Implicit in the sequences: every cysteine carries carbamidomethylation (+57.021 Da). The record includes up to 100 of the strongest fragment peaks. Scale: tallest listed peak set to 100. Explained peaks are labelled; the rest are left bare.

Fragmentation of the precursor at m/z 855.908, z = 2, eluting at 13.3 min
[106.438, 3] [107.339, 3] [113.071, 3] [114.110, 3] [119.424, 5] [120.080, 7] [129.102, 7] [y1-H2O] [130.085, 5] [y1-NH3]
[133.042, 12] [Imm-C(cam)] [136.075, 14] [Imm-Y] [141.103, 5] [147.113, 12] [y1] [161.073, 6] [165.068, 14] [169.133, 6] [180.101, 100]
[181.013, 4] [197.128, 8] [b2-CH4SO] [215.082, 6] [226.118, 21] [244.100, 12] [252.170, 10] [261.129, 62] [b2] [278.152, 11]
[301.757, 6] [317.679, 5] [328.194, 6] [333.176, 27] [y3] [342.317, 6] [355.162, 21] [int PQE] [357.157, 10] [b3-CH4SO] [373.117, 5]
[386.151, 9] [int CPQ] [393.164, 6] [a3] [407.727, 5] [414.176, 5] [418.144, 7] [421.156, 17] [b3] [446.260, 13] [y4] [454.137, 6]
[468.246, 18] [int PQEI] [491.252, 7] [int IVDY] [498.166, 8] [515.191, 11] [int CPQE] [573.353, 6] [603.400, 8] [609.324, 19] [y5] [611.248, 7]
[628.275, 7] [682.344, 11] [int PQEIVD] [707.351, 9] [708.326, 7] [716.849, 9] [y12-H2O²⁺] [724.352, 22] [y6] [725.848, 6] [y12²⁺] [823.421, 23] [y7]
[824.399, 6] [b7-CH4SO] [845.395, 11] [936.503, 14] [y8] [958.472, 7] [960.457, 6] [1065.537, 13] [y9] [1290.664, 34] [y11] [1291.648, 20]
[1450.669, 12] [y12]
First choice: LM(+15.99)CPQEIVDYIADK
Confidence: confident, 99%
Elemental formula: C74H119N17O25S2 | Calculated mass: 1709.8004 Da | Bond coverage: 10 of 13 | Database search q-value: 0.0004

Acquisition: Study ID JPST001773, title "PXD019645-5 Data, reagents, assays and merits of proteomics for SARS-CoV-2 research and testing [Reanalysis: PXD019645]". For digestion, trypsin was used. Data acquired on Orbitrap Fusion Lumos.